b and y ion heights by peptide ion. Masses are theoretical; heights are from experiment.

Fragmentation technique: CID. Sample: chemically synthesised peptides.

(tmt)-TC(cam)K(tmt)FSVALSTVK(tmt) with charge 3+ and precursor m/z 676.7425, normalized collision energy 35
> 331.22 Th, 2.0 b1
> 376.28 Th, 18.0 y1
> 424.76 Th, 3.0 b3^2+
> 475.34 Th, 17.0 y2
> 498.29 Th, 5.0 b4^2+
> 541.81 Th, 21.0 b5^2+
> 576.39 Th, 20.0 y3
> 590.86 Th, 4.0 y9^2+
> 591.34 Th, 49.0 b6^2+
> 626.86 Th, 100.0 b7^2+
> 663.42 Th, 39.0 y4
> 683.40 Th, 21.0 b8^2+
> 726.92 Th, 31.0 b9^2+
> 769.49 Th, 4.0 y10^2+
> 776.51 Th, 20.0 y5
> 777.44 Th, 20.0 b10^2+
> 826.98 Th, 7.0 b11^2+
> 847.55 Th, 20.0 y6
> 848.51 Th, 7.0 b3
> 849.50 Th, 7.0 y11^2+
> 946.61 Th, 4.0 y7
> 1033.65 Th, 2.0 y8
> 1180.71 Th, 1.0 y9
> 1181.68 Th, 2.0 b6
> 1252.71 Th, 1.0 b7
> 1365.80 Th, 1.0 b8

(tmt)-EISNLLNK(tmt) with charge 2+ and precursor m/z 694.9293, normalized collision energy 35
> 359.21 Th, 66.7 b1
> 376.28 Th, 69.1 y1
> 415.77 Th, 4.9 y5^2+
> 459.28 Th, 3.7 y6^2+
> 472.30 Th, 43.2 b2
> 490.32 Th, 70.4 y2
> 515.83 Th, 6.2 y7^2+
> 559.33 Th, 32.1 b3
> 603.40 Th, 53.1 y3
> 673.37 Th, 100.0 b4
> 716.49 Th, 25.9 y4
> 786.46 Th, 66.7 b5
> 830.53 Th, 32.1 y5
> 899.54 Th, 51.9 b6
> 917.56 Th, 74.1 y6
> 1013.58 Th, 42.0 b7
> 1030.65 Th, 58.0 y7

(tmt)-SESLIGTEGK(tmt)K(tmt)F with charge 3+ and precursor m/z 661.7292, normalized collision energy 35
> 317.20 Th, 8.0 b1
> 440.80 Th, 5.0 y3^2+
> 446.24 Th, 20.0 b2
> 469.32 Th, 94.0 y4^2+
> 523.34 Th, 15.0 y2
> 533.28 Th, 24.0 b3
> 533.84 Th, 9.0 y5^2+
> 584.36 Th, 14.0 y6^2+
> 612.87 Th, 100.0 y7^2+
> 646.36 Th, 44.0 b4
> 669.41 Th, 14.0 y8^2+
> 725.96 Th, 11.0 y9^2+
> 730.92 Th, 21.0 b10^2+
> 759.45 Th, 36.0 b5
> 769.47 Th, 53.0 y10^2+
> 816.47 Th, 27.0 b6
> 833.99 Th, 16.0 y11^2+
> 880.60 Th, 2.0 y3
> 909.55 Th, 3.0 b11^2+
> 917.51 Th, 7.0 b7
> 937.62 Th, 14.0 y4
> 1046.56 Th, 22.0 b8
> 1066.67 Th, 8.0 y5
> 1103.58 Th, 2.0 b9
> 1167.71 Th, 9.0 y6
> 1224.74 Th, 13.0 y7
> 1337.82 Th, 2.0 y8

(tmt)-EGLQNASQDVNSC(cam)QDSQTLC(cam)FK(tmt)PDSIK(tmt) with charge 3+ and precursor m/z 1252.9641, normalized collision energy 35
> 359.21 Th, 3.0 b1
> 376.28 Th, 11.0 y1
> 416.23 Th, 4.0 b2
> 489.36 Th, 5.0 y2
> 529.32 Th, 8.0 b3
> 573.37 Th, 7.0 y6^2+
> 576.39 Th, 73.0 y3
> 646.90 Th, 7.0 y7^2+
> 657.38 Th, 14.0 b4
> 691.42 Th, 4.0 y4
> 726.92 Th, 11.0 y8^2+
> 771.42 Th, 25.0 b5
> 783.46 Th, 11.0 y9^2+
> 788.47 Th, 67.0 y5
> 833.98 Th, 14.0 y10^2+
> 842.46 Th, 26.0 b6
> 898.01 Th, 4.0 y11^2+
> 929.49 Th, 15.0 b7
> 941.53 Th, 100.0 y12^2+
> 999.04 Th, 10.0 y13^2+
> 1057.55 Th, 21.0 b8
> 1063.07 Th, 7.0 y14^2+
> 1143.09 Th, 8.0 y15^2+
> 1145.73 Th, 25.0 y6
> 1172.57 Th, 78.0 b9
> 1186.60 Th, 23.0 y16^2+
> 1271.64 Th, 27.0 b10
> 1292.80 Th, 38.0 y7
> 1350.67 Th, 15.0 y19^2+
> 1385.69 Th, 21.0 b11
> 1414.70 Th, 4.0 y20^2+
> 1452.83 Th, 25.0 y8
> 1458.22 Th, 17.0 y21^2+
> 1472.72 Th, 14.0 b12
> 1485.21 Th, 70.0 b22^2+
> 1493.74 Th, 10.0 y22^2+
> 1533.74 Th, 2.0 b23^2+
> 1550.76 Th, 11.0 y23^2+
> 1565.91 Th, 10.0 y9
> 1591.25 Th, 81.0 b24^2+
> 1614.79 Th, 3.0 y24^2+
> 1632.75 Th, 5.0 b13
> 1634.77 Th, 4.0 b25^2+
> 1666.96 Th, 9.0 y10
> 1671.33 Th, 3.0 y25^2+
> 1691.31 Th, 5.0 b26^2+
> 1699.84 Th, 14.0 y26^2+
> 1760.81 Th, 5.0 b14
> 1795.02 Th, 2.0 y11
> 1875.83 Th, 34.0 b15
> 1882.05 Th, 5.0 y12
> 1962.87 Th, 4.0 b16
> 1997.08 Th, 2.0 y13

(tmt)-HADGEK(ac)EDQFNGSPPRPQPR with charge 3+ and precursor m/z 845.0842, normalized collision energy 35
> 272.17 Th, 1.0 y2
> 367.23 Th, 9.0 b1
> 400.23 Th, 3.0 y3
> 424.25 Th, 8.0 y7^2+
> 438.27 Th, 7.0 b2
> 455.24 Th, 4.0 b6^2+
> 467.76 Th, 1.0 y8^2+
> 496.28 Th, 5.0 y9^2+
> 497.28 Th, 9.0 y4
> 519.76 Th, 6.0 b7^2+
> 553.29 Th, 37.0 b3
> 577.27 Th, 6.0 b8^2+
> 610.31 Th, 3.0 b4
> 626.83 Th, 3.0 y11^2+
> 641.30 Th, 6.0 b9^2+
> 653.38 Th, 2.0 y5
> 690.86 Th, 88.0 y12^2+
> 714.83 Th, 4.0 b10^2+
> 739.36 Th, 16.0 b5
> 748.37 Th, 20.0 y13^2+
> 750.44 Th, 4.0 y6
> 771.85 Th, 7.0 b11^2+
> 800.37 Th, 12.0 b12^2+
> 812.89 Th, 24.0 y14^2+
> 892.41 Th, 2.0 b14^2+
> 897.95 Th, 15.0 y15^2+
> 909.46 Th, 4.0 b6
> 934.52 Th, 2.0 y8
> 991.54 Th, 100.0 y9
> 1018.98 Th, 5.0 b16^2+
> 1038.51 Th, 8.0 b7
> 1048.49 Th, 11.0 y18^2+
> 1084.01 Th, 16.0 y19^2+
> 1105.59 Th, 1.0 y10
> 1131.54 Th, 5.0 b18^2+
> 1153.53 Th, 40.0 b8
> 1180.07 Th, 7.0 b19^2+
> 1281.59 Th, 2.0 b9
> 1380.71 Th, 3.0 y12
> 1428.66 Th, 1.0 b10
> 1542.70 Th, 1.0 b11

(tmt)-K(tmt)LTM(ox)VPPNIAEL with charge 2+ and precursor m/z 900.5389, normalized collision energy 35
> 572.86 Th, 4.0 b6^2+
> 587.43 Th, 5.0 b1
> 656.36 Th, 6.0 y6
> 678.41 Th, 34.0 b8^2+
> 700.51 Th, 4.0 b2
> 734.95 Th, 61.0 b9^2+
> 753.41 Th, 84.0 y7
> 770.47 Th, 43.0 b10^2+
> 801.56 Th, 3.0 b3
> 834.99 Th, 100.0 b11^2+
> 852.48 Th, 3.0 y8
> 948.60 Th, 11.0 b4
> 1047.66 Th, 83.0 b5
> 1100.57 Th, 2.0 y10
> 1144.72 Th, 2.0 b6
> 1213.65 Th, 1.0 y11
> 1355.81 Th, 2.0 b8

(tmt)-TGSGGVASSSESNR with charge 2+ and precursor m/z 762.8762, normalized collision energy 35
> 289.16 Th, 5.0 y2
> 331.22 Th, 23.0 b1
> 376.19 Th, 40.0 y3
> 383.67 Th, 1.0 y7^2+
> 388.24 Th, 10.0 b2
> 419.19 Th, 2.0 y8^2+
> 475.27 Th, 16.0 b3
> 497.23 Th, 12.0 y10^2+
> 505.24 Th, 9.0 y4
> 532.29 Th, 7.0 b4
> 569.26 Th, 10.0 y12^2+
> 589.31 Th, 34.0 b5
> 592.27 Th, 3.0 y5
> 597.77 Th, 3.0 y13^2+
> 679.30 Th, 18.0 y6
> 688.38 Th, 100.0 b6
> 837.37 Th, 34.0 y8
> 846.45 Th, 37.0 b8
> 933.48 Th, 14.0 b9
> 936.44 Th, 5.0 y9
> 993.46 Th, 16.0 y10
> 1020.52 Th, 13.0 b10
> 1050.48 Th, 29.0 y11
> 1137.51 Th, 11.0 y12
> 1149.56 Th, 72.0 b11
> 1194.53 Th, 53.0 y13
> 1236.59 Th, 14.0 b12
> 1350.63 Th, 22.0 b13

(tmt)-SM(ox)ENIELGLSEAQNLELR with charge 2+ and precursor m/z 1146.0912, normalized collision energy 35
> 820.41 Th, 25.0 b5
> 843.47 Th, 75.0 y7
> 949.45 Th, 50.0 b6
> 1059.54 Th, 75.0 y9
> 1062.53 Th, 50.0 b7
> 1229.65 Th, 100.0 y11
> 1342.73 Th, 75.0 y12
> 1471.78 Th, 50.0 y13
> 1584.86 Th, 25.0 y14
> 1698.90 Th, 25.0 y15